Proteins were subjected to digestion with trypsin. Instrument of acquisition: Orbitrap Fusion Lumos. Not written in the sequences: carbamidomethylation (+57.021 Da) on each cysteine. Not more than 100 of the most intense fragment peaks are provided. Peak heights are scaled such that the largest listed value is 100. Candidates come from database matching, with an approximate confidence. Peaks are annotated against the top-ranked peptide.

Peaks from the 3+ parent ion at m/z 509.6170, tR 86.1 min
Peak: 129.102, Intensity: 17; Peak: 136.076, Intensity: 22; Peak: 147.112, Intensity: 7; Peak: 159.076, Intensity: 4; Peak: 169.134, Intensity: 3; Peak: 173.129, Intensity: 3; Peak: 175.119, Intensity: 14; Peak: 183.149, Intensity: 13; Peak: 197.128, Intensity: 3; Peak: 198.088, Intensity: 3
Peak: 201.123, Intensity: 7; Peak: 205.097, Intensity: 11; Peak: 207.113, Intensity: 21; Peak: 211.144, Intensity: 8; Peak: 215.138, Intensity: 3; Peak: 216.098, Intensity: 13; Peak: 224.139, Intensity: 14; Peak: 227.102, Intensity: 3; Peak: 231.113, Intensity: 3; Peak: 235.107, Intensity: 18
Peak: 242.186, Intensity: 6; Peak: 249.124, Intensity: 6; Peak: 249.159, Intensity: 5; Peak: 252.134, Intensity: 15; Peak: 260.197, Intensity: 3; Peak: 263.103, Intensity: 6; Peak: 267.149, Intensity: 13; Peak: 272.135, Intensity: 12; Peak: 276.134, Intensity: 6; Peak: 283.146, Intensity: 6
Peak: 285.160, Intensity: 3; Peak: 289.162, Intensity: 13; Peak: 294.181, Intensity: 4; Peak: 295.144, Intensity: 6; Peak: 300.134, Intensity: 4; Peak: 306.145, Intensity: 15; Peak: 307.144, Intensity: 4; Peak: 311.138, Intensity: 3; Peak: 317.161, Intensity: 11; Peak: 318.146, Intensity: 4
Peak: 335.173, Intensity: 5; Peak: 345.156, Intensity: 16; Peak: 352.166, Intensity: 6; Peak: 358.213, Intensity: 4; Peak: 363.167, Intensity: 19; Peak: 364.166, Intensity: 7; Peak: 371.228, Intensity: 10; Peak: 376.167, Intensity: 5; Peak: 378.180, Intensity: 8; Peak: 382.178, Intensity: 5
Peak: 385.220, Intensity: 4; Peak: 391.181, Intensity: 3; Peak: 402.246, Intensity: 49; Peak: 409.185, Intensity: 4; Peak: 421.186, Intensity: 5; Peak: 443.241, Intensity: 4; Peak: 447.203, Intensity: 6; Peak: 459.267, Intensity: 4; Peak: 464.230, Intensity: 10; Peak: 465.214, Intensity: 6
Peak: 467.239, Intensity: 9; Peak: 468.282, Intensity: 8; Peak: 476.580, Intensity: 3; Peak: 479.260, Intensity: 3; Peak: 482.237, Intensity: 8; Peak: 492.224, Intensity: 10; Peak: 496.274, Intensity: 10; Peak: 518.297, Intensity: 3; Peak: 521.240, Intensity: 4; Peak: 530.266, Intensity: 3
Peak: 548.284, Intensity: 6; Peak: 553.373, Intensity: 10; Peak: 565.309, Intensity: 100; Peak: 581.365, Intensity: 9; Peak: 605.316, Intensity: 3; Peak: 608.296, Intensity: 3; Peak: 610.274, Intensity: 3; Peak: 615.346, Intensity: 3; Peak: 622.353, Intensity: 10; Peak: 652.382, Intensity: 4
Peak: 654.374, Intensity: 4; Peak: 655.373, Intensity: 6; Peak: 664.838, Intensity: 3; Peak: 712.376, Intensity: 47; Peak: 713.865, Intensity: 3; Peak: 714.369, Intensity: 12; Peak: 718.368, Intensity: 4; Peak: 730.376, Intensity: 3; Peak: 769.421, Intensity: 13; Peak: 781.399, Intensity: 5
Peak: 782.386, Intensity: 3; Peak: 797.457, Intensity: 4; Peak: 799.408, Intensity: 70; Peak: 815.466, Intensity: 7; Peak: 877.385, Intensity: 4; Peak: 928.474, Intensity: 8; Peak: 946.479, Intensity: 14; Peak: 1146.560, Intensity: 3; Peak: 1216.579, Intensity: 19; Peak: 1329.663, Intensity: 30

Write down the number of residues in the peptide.
12 residues long.

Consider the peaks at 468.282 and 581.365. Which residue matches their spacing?
That is a gap of 113.083, so it matches leucine or isoleucine (L/I) (residue mass 113.084).

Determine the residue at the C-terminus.
Arginine, R.

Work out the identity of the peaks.
175.119: y1 +R, 289.162: y2 +N, 402.246: y3 +I, 565.309: y4 +Y, 712.376: y5 +F, 799.408: y6 +S, 946.479: y7 +F, 242.186: b2 +LK, 371.228: b3 +E, 468.282: b4 +P, 581.365: b5 +I, 815.466: b7 +FS, 272.135: y2-NH3, 385.220: y3-NH3, 548.284: y4-NH3, 781.399: y6-H2O, 782.386: y6-NH3, 928.474: y7-H2O, 797.457: b7-H2O, 553.373: a5, 183.149: PI-CO internal, 207.113: FS-CO internal, 211.144: PI internal, 227.102: EP internal, 235.107: FS internal, 283.146: FY-CO internal, 311.138: FY internal, 358.213: PIF internal, 364.166: FSF-H2O internal, 382.178: FSF internal, 136.076: Imm-Y

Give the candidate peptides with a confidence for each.
- LKEPIFSFYINR 99%

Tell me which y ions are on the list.
y1, y2, y3, y4, y5, y6 and y7.

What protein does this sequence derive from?
Peptidase A1 domain-containing protein (g.36765, A0A1B6EV74, Cuerna arida), residues 219 to 230 (other genes whose proteins hold it: 2).

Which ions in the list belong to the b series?
b2, b3, b4, b5 and b7.